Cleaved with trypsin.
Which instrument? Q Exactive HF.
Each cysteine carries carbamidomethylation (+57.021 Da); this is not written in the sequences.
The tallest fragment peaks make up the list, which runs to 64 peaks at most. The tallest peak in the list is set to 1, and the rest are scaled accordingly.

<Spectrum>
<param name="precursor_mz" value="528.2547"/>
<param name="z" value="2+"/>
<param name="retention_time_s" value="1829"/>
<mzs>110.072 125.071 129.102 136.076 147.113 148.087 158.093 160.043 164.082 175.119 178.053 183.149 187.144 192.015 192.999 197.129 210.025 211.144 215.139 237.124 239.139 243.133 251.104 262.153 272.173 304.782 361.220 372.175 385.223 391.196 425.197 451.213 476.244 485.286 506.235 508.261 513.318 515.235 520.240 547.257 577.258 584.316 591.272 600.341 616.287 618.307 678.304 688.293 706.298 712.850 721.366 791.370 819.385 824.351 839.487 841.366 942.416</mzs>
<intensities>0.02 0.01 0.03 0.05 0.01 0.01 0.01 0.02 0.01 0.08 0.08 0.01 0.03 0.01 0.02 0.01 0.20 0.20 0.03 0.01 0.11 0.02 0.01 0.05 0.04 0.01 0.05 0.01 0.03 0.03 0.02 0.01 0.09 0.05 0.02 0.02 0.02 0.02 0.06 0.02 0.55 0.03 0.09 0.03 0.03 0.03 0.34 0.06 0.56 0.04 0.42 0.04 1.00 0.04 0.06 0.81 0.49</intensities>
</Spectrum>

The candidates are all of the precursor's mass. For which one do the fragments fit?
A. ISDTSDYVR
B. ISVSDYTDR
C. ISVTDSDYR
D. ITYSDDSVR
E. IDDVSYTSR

ITYSDDSVR, candidate D. Matches among the b and y ions: 2 for A, 3 for B, 2 for C, 8 for D and 3 for E.

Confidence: high, 99%
Identified fragments:
- 175.119: y1
- 361.220: y3
- 476.244: y4
- 591.272: y5
- 678.304: y6
- 841.366: y7
- 942.416: y8
- 215.139: b2
- 158.093: y1-NH3
- 197.129: b2-H2O
- 187.144: a2
- 136.076: Y immonium